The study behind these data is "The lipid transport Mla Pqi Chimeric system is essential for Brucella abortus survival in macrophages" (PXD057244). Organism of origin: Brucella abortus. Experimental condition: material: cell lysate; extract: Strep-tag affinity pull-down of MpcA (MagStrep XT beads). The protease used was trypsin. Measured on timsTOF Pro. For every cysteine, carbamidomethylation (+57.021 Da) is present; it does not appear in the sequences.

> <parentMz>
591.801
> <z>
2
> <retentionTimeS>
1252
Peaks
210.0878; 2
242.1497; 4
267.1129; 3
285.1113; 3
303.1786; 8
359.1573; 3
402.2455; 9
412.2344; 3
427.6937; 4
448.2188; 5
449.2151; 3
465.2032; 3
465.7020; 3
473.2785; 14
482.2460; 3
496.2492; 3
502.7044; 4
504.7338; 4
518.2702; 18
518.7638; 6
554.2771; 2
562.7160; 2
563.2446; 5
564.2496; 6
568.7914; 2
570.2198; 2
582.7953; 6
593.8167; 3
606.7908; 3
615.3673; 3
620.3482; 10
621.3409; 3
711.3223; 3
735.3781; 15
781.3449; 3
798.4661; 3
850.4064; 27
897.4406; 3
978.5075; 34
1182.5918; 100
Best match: FGKDDFAVQR - 99%
PTMs: none
Monoisotopic mass: 1181.5829 Da
Backbone bonds with an ion: 9 of 9
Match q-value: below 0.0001
Protein: LPS-assembly protein LptD (lptD, Q57E55)
Location: 666-675
Organism: Brucella abortus
Measured neutral mass: 1181.587 Da
Order not fixed by the main ion series: none
What each peak is: 303.1786: y(2) | 359.1573: internal-KDD | 402.2455: y(3) | 448.2188: b(4) | 473.2785: y(4) | 504.7338: b(9)++ | 518.2702: y(9)++ | 563.2446: b(5) | 582.7953: precursor-H2O++ | 620.3482: y(5) | 735.3781: y(6) | 781.3449: b(7) | 850.4064: y(7) | 978.5075: y(8) | 1182.5918: precursor